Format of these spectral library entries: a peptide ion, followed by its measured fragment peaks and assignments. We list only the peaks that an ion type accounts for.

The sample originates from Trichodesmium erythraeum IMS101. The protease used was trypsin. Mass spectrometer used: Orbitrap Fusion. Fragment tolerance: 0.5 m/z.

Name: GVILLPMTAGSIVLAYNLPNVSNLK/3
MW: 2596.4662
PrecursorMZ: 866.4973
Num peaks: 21
270.14 69 b3
355.20 25 a4
383.22 64 b4
384.21 19 b4 isotope
444.22 13 y4-NH3
461.18 15 y4
468.30 17 a5
496.33 12 b5
560.33 13 y5
754.36 13 y7-NH3
771.42 100 y7
772.37 45 y7 isotope
884.46 17 y8
885.42 10 y8 isotope
896.58 9 b9
998.56 24 y9
999.56 16 y9 isotope
1161.53 11 y10
1232.66 25 y11
1233.56 13 y11 isotope
1345.76 13 y12
Estimated probability: 0.99

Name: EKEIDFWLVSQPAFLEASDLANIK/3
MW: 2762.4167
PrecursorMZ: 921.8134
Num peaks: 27
159.03 32 imm W
243.13 35 y2-NH3
356.18 34 y3-H2O
374.23 38 y3
387.19 19 b3
445.24 35 y4
558.29 50 y5
559.41 20 y5 isotope
597.31 23 b5-H2O
615.29 23 b5
673.36 25 y6
760.39 47 y7
761.40 24 y7 isotope
814.35 25 y8-NH3
831.39 100 y8
832.38 51 y8 isotope
930.49 22 b7-H2O
948.44 32 b7
949.45 20 b7 isotope
960.50 69 y9
961.51 47 y9 isotope
1061.48 40 b8
1073.53 52 y10
1074.54 44 y10 isotope
1220.58 37 y11
1221.62 33 y11 isotope
1388.71 35 y13
Estimated probability: 0.99

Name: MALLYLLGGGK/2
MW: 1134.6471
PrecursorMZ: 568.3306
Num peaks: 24
129.02 12 y1-H2O
136.07 9 imm Y
147.14 6 y1
175.05 49 a2
185.10 10 b2-H2O
203.07 68 b2
204.11 12 y2
261.14 18 y3
298.19 10 b3-H2O
316.13 44 b3
318.13 54 y4
431.20 62 y5
432.19 16 y5 isotope
503.26 13 y10++
544.28 49 y6
545.28 14 y6 isotope
574.30 9 b5-H2O
707.42 100 y7
708.45 34 y7 isotope
820.51 42 y8
821.47 27 y8 isotope
933.48 21 y9
1004.53 17 y10
1005.61 12 y10 isotope
Estimated probability: 0.99

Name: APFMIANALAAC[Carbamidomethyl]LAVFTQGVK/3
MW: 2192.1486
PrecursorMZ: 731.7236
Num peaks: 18
414.14 24 y4-NH3
431.25 35 y4
500.77 60 b10++
532.25 77 y5
536.69 31 b11++
560.19 27 b5
616.27 26 b12++
679.32 64 y6
728.33 37 b7-NH3
745.31 72 b7
778.39 69 y7
799.37 38 b8-NH3
816.37 100 b8
849.50 81 y8
850.47 47 y8 isotope
929.42 59 b9
962.51 40 y9
1000.50 36 b10
Estimated probability: 0.99

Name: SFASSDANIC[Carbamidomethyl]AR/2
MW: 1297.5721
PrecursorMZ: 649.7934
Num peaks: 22
175.15 20 y1
207.11 100 a2
235.14 73 b2
246.17 16 y2
306.17 14 b3
389.17 9 y3-NH3
406.22 25 y3
497.22 10 y9++
519.34 9 y4
616.32 8 y5-NH3
633.36 23 y5
666.31 8 b7
704.38 53 y6
705.43 21 y6 isotope
819.40 52 y7
820.36 11 y7 isotope
906.46 43 y8
907.53 17 y8 isotope
993.48 77 y9
994.45 36 y9 isotope
1064.56 84 y10
1065.52 28 y10 isotope
Estimated probability: 0.99

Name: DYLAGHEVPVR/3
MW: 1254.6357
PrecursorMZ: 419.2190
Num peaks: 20
136.08 41 imm Y
157.09 8 y1-H2O
175.09 33 y1
251.11 100 a2
257.15 7 y2-NH3
279.10 9 b2
354.24 17 y3-NH3
368.68 23 y6++
371.22 32 y3
397.19 16 y7++
432.69 15 y8++
470.26 48 y4
471.29 18 y4 isotope
581.29 9 y5-H2O
599.34 85 y5
600.34 34 y5 isotope
639.28 39 b6-H2O
736.41 6 y6
793.40 18 y7
864.48 10 y8
Estimated probability: 0.99